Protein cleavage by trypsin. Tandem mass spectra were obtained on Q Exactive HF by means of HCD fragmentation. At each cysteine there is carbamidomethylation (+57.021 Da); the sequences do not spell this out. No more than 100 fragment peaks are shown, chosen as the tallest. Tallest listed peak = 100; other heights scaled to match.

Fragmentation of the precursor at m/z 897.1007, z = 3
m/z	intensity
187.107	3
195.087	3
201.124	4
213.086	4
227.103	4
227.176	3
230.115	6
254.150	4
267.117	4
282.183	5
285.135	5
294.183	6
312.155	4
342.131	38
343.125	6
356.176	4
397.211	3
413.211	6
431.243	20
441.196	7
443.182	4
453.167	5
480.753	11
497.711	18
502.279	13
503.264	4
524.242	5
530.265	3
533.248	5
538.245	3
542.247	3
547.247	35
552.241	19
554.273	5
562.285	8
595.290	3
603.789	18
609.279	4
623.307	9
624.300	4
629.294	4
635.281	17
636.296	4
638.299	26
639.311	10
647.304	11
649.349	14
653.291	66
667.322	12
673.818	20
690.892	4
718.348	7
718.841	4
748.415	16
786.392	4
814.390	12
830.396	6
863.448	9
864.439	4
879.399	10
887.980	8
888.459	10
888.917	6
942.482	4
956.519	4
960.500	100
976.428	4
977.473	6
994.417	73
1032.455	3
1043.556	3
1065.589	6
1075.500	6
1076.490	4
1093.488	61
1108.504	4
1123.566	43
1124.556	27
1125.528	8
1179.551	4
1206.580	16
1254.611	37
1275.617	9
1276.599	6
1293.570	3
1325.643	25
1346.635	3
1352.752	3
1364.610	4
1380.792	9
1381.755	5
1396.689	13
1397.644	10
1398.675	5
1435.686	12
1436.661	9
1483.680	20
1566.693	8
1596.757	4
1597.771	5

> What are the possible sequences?
HGEEVTPEDVLSAAMYPDVFAHFK
P(correct): 99%

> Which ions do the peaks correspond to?
195.087 b2; 201.124 int. VT; 213.086 int. PD; 227.103 int. PE; 230.115 int. SAA; 285.135 int. HF; 294.183 y2; 312.155 int. PDV; 342.131 int. PED; 356.176 int. FAH; 431.243 y3; 443.182 int. TPED; 453.167 b4; 480.753 y8++; 497.711 b9++; 502.279 y4; 530.265 int. PDVFA; 538.245 b10-H2O++; 547.247 b10++; 552.241 b5; 562.285 y9++; 603.789 b11++; 635.281 b6-H2O; 638.299 b12-H2O++; 647.304 b12++; 649.349 y5; 653.291 b6; 667.322 int. PDVFAH; 673.818 b13-H2O++; 718.348 b14++; 748.415 y6; 863.448 y7; 879.399 b8; 942.482 y8-H2O; 960.500 y8; 994.417 b9; 1093.488 b10; 1123.566 y9; 1206.580 b11; 1254.611 y10; 1276.599 y23++; 1325.643 y11; 1346.635 b13-H2O; 1364.610 b13; 1396.689 y12; 1435.686 b14; 1483.680 y13; 1566.693 b15

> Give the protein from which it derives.
Pyruvate carboxylase, mitochondrial (PC, P11498), residues 998 to 1021.

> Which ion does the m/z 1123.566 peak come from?
The identity of the m/z 1123.566 peak is y9: the last 9 residues (YPDVFAHFK), charge 1+.